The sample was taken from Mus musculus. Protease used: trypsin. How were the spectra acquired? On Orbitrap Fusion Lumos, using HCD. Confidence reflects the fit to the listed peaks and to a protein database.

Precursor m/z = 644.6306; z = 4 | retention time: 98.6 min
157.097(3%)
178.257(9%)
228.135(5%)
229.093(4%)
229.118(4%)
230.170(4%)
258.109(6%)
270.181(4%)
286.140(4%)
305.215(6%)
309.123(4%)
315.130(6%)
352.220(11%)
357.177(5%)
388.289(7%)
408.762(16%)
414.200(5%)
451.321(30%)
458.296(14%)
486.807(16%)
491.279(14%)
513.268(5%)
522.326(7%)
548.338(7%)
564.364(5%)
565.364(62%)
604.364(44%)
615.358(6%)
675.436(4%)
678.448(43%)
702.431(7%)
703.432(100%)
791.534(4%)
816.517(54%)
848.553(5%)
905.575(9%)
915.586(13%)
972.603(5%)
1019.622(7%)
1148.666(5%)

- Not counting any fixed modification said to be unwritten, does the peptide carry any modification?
  Yes, it is modified: a TMTpro tag on the N-terminus and a TMTpro tag on K20.

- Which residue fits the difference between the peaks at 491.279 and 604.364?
  Gap: 113.085 | Match: leucine or isoleucine (L/I) | Residue mass: 113.084

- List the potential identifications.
  (tmtpro)-ADLVIVGAEGVVENGGIINK(tmtpro), 99%

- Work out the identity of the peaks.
  703.43 is b4, 565.36 is y2, 816.52 is b5, 604.36 is b3, 678.45 is y3, 451.32 is y1, 491.28 is b2, 915.59 is b6, 905.58 is y6, 1019.62 is y7, 548.34 is y2-NH3, 305.22 is tag ion, 258.11 is int(GAE), 615.36 is y9-H2O^2+, 315.13 is int(GAEG), 848.55 is y5, 357.18 is int(VGAE), 972.60 is b7, 228.14 is int(IN), 1148.67 is y8, 229.09 is int(NGG), 675.44 is a4, 791.53 is y4, 286.14 is int(EGV), 270.18 is int(IVG), 229.12 is int(DL), 157.10 is int(VG)

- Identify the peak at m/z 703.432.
  Peak at m/z 703.432, assigned b4: the first 4 residues (ADLV), charge 1+.

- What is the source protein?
  Translation initiation factor eIF2B subunit alpha (Eif2b1, Q99LC8), residues 190 to 209.

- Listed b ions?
  b2, b3, b4, b5, b6 and b7.